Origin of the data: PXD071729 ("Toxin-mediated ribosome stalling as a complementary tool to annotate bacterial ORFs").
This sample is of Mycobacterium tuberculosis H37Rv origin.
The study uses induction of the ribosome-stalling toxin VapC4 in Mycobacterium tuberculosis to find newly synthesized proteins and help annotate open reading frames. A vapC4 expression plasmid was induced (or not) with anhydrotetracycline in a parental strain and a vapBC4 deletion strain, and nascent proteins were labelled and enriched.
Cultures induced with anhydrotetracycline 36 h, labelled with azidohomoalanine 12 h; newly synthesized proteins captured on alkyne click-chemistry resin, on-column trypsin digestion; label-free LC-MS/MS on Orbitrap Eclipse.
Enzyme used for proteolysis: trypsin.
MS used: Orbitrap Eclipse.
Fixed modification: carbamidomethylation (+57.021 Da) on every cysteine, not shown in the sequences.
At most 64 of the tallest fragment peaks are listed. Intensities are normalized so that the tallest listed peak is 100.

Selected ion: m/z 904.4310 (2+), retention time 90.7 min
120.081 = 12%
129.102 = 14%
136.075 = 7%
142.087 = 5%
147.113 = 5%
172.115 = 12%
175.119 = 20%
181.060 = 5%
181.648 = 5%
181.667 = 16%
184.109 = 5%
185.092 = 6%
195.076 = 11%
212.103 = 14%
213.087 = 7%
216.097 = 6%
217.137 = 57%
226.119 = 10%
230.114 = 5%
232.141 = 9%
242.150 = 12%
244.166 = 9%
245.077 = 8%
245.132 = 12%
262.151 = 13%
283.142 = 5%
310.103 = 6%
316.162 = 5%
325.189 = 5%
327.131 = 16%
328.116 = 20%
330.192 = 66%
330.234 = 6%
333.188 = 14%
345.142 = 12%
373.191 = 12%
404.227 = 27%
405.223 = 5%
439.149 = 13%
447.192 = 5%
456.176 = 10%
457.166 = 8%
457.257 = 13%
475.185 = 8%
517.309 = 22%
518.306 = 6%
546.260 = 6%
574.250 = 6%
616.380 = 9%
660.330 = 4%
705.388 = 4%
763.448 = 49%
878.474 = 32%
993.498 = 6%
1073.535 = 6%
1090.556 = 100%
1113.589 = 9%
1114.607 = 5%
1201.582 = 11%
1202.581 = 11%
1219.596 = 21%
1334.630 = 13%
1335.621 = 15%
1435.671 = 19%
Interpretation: MLQTDEPDDFVLATGR
Reliability: 0.99
Elemental formula: C77H122N20O28S; Theoretical neutral mass: 1806.8458 Da; Precursor error: +0.9 ppm; Share of listed intensity explained: 65%; Bond coverage: 14 of 15; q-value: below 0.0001; Source protein: GDP-mannose 4,6-dehydratase (gmdA, P71790); Location: 236-251; Residues the ladder does not order: M1-L2
Peaks accounted for:
y1+ 175.119
y2+ 232.141
y3+ 333.188
y4+ 404.227
y5+ 517.309
y6+ 616.380
y7+ 763.448
y8+ 878.474
y9+ 993.498
y10+ 1090.556
y11+ 1219.596
y12+ 1334.630
y13+ 1435.671
b2+ 245.132
b3+ 373.191
y3-NH3+ 316.162
y10-NH3+ 1073.535
y11-H2O+ 1201.582
y11-NH3+ 1202.581
a2+ 217.137
internal-PD-CO 185.092
internal-QT-H2O 212.103
internal-PD 213.087
internal-QT 230.114
internal-LQ 242.150
internal-DE 245.077
internal-QTD-H2O 327.131
internal-PDD 328.116
internal-QTD 345.142
internal-PDDF 475.185
internal-PDDFV 574.250
immonium F 120.081